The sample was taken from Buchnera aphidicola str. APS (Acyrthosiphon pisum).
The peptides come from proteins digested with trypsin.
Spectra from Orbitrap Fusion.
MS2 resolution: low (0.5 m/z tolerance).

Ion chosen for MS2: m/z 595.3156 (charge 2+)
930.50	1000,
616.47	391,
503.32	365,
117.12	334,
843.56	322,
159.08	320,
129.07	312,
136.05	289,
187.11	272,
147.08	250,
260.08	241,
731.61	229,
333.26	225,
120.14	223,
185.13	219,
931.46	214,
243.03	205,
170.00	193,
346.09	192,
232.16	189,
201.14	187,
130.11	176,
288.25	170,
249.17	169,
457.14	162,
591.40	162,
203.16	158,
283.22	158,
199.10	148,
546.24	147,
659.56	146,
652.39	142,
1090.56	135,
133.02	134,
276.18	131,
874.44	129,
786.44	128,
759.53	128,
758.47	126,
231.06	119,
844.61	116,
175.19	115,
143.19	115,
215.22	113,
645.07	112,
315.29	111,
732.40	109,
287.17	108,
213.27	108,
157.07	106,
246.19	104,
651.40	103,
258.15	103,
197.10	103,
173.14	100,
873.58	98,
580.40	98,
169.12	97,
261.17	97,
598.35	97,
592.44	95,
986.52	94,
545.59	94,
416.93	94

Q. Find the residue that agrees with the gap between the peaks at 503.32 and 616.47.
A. The residue matching the gap of 113.15 is leucine or isoleucine (L/I), residue mass 113.08.

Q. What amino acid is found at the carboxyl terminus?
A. Residue: lysine (K).

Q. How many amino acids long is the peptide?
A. Residues: 12.

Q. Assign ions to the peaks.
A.
- y10, 930.50
- y6, 616.47
- y5, 503.32
- y9, 843.56
- y1-H2O, 129.07
- y1, 147.08
- b2, 260.08
- y3, 333.26
- y10 13C, 931.46
- a2, 232.16
- y11, 1090.56
- y2, 276.18
- y8, 786.44
- y9 13C, 844.61
- y3-H2O, 315.29
- y2-H2O, 258.15
- y6-H2O, 598.35

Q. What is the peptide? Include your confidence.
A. VC(+57.02)SGGIIGLGEK [99%]

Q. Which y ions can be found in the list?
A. y1, y2, y3, y5, y6, y8, y9, y10 and y11.